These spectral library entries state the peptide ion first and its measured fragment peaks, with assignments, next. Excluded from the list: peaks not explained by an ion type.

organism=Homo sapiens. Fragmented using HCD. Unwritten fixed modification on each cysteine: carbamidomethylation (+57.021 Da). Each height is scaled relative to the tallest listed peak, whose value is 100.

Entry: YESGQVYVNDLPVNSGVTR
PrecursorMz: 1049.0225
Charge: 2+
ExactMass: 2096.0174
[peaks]
136.076; 6 immonium Y
273.121; 11 SGQ internal
293.113; 9 b2
519.290; 7 y5
565.221; 7 b5
664.291; 25 b6
829.455; 100 y8
942.537; 34 y9
1057.564; 9 y10
1171.608; 43 y11
1270.663; 31 y12
1433.736; 56 y13
Reliability: confident, 99%

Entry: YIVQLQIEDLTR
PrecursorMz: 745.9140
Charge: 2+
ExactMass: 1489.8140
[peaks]
136.076; 47 immonium Y
175.119; 10 y1
185.165; 4 IV-CO internal
200.139; 1 VQ-CO internal
213.160; 3 IV internal
214.155; 6 QL-CO internal
228.134; 35 VQ internal
242.150; 9 QL internal
249.160; 100 a2
276.166; 6 y2
277.155; 74 b2
341.219; 15 IVQ internal
370.209; 3 QLQ internal
376.223; 11 b3
389.251; 16 y3
469.277; 2 VQLQ internal
476.286; 3 a4
487.256; 2 b4-NH3
504.279; 25 b4
549.301; 11 y9-H2O^2
617.366; 5 b5
633.319; 28 y5
856.449; 9 y7-H2O
857.439; 10 y7-NH3
874.462; 56 y7
987.547; 72 b8
1097.595; 4 y9-H2O
1098.579; 14 y9-NH3
1115.606; 50 y9
1214.674; 56 y10
1327.750; 2 y11
Reliability: confident, 99%

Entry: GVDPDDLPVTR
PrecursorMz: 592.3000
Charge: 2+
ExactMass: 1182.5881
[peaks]
129.102; 43 a2
157.097; 23 b2
169.133; 3 PV-CO internal
175.119; 8 y1
185.092; 14 DP-CO internal
197.128; 3 PV internal
213.086; 16 DP internal
215.103; 2 VD internal
259.140; 2 y2-NH3
272.124; 12 b3
276.166; 6 y2
298.174; 1 PVT internal
328.113; 31 DPD internal
375.234; 6 y3
441.198; 8 PDDL internal
443.139; 14 DPDD internal
447.735; 2 y8-H2O^2
448.240; 2 y8-H2O^2 iso1
455.259; 6 y4-NH3
456.742; 47 y8^2
472.287; 100 y4
505.250; 3 y9-H2O^2
514.254; 8 y9^2
583.297; 3 prec-H2O^2
585.370; 43 y5
700.397; 34 y6
797.414; 3 y7-H2O
815.424; 34 y7
894.468; 4 y8-H2O
912.476; 59 y8
1027.502; 16 y9
Reliability: confident, 99%

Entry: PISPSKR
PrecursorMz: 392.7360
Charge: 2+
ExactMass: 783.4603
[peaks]
175.118; 15 y1
183.149; 53 a2
201.123; 2 IS internal
211.143; 15 b2
216.134; 1 SK internal
244.152; 5 y4^2
278.663; 1 y5-H2O^2
287.668; 5 y5^2
298.175; 8 b3
303.212; 2 y2
313.185; 2 PSK internal
383.730; 4 prec-H2O^2
390.245; 4 y3
400.219; 2 SPSK internal
487.297; 33 y4
556.318; 4 y5-H2O
557.305; 4 y5-NH3
574.329; 100 y5
669.398; 2 y6-H2O
687.412; 26 y6
784.463; 8 prec
Reliability: confident, 99%